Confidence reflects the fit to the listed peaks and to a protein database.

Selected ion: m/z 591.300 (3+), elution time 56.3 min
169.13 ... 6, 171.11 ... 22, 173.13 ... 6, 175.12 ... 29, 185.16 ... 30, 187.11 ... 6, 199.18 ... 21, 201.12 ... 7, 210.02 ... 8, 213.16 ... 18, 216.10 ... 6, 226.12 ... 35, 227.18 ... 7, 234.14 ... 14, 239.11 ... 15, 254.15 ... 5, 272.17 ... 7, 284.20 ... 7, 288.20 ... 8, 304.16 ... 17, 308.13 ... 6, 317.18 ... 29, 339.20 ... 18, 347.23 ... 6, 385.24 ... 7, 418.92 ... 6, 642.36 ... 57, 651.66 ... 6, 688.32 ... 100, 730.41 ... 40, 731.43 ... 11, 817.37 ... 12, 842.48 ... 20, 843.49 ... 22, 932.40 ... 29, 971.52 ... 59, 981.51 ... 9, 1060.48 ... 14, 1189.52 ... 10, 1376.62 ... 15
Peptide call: VALIWEKDEPGTEER (confidence 99%)
Calculated mass: 1770.8788 Da | Explained intensity: 32% | Bond coverage: 9 of 14 | Residues whose order the peaks leave open: V1-A2, I4-W5, P10-E13
Annotated peaks: b2 = 171.11, y1 = 175.12, b3 = 284.20, y2 = 304.16, y6 = 688.32, y7 = 817.37, y8 = 932.40, y9 = 1060.48, y10 = 1189.52

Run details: Experimental condition: organism: Carassius carassius. Protease used: trypsin. MS used: Q Exactive.